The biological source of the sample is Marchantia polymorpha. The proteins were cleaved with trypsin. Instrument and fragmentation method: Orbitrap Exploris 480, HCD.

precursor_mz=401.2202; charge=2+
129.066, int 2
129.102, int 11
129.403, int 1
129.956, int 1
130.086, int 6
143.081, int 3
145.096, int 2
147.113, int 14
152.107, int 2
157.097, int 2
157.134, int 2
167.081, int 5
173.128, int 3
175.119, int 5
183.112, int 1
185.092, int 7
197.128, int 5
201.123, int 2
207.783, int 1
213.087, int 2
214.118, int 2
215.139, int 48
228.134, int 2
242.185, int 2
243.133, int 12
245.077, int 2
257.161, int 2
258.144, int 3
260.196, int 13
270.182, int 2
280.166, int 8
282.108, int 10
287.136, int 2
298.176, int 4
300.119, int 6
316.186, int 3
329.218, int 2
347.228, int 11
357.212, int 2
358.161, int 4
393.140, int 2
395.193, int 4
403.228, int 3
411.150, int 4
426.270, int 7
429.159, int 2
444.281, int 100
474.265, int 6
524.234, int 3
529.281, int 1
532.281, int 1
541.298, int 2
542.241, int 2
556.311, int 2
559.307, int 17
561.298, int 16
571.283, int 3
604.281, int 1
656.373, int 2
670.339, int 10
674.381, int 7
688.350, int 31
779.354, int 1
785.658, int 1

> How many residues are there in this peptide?
Its length is 7 residues.

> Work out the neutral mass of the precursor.
Neutral mass = 2 × (m/z − 1.00728) = 800.426 Da.

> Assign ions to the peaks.
y_1-H2O (129.10), y_1-NH3 (130.09), y_1 (147.11), internal-PS-CO (157.10), internal-PS-H2O (167.08), internal-SL-CO (173.13), internal-SL-H2O (183.11), internal-PS (185.09), internal-SL (201.12), internal-DP (213.09), a_2 (215.14), y_2-H2O (242.19), b_2 (243.13), internal-ED (245.08), y_2 (260.20), internal-PSL-H2O (280.17), internal-DPS-H2O (282.11), internal-PSL (298.18), internal-DPS (300.12), y_3-H2O (329.22), y_3 (347.23), b_3 (358.16), y_4-H2O (426.27), internal-EDPS (429.16), y_4 (444.28), b_5-H2O (524.23), y_5-H2O (541.30), b_5 (542.24), y_5 (559.31), y_6-H2O (670.34), y_6 (688.35)

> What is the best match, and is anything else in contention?
LEDPSLK
Match confidence: secure, 99%